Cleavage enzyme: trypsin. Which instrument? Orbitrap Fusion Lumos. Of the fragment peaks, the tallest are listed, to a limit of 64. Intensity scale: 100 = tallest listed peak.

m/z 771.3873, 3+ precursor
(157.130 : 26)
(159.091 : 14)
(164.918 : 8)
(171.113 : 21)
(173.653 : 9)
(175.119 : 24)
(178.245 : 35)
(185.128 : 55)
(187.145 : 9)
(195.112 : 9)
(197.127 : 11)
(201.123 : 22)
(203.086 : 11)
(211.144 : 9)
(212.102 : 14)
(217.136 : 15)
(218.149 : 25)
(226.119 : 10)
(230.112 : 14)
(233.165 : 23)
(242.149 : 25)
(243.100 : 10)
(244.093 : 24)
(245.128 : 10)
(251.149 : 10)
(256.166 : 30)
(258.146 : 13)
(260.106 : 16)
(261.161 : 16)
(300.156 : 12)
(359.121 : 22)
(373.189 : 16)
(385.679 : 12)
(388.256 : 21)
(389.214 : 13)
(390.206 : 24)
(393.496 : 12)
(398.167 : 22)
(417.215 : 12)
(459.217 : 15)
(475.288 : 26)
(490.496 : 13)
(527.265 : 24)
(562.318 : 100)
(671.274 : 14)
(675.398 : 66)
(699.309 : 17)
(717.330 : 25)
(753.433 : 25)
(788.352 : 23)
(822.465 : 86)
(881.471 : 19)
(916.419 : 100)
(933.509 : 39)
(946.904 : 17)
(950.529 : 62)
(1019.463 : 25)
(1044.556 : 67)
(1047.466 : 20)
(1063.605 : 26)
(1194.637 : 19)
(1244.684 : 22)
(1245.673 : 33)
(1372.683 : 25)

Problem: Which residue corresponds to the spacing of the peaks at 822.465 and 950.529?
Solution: That is a gap of 128.064, so it matches glutamine (Q) (residue mass 128.059).

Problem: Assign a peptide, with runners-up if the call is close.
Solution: VAMQDATAQMAMLQFISSGLAK
P(correct): 99%

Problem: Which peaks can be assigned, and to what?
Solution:
171.113 b2
185.128 LA internal
201.123 y2-NH3
203.086 AM internal
218.149 y2
233.165 FI-CO internal
242.149 LQ internal
244.093 QD internal
258.146 SGL internal
260.106 MQ internal
261.161 FI internal
373.189 MLQ internal
388.256 y4
475.288 y5
562.318 y6
675.398 y7
699.309 b7-H2O
717.330 b7
788.352 b8
822.465 y8
916.419 b9
933.509 y9-NH3
950.529 y9
1019.463 a10
1047.466 b10
1063.605 y10
1194.637 y11

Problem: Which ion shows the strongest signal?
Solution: You are looking at y6 at m/z 562.318, which corresponds to the last 6 residues (SSGLAK), charge 1+.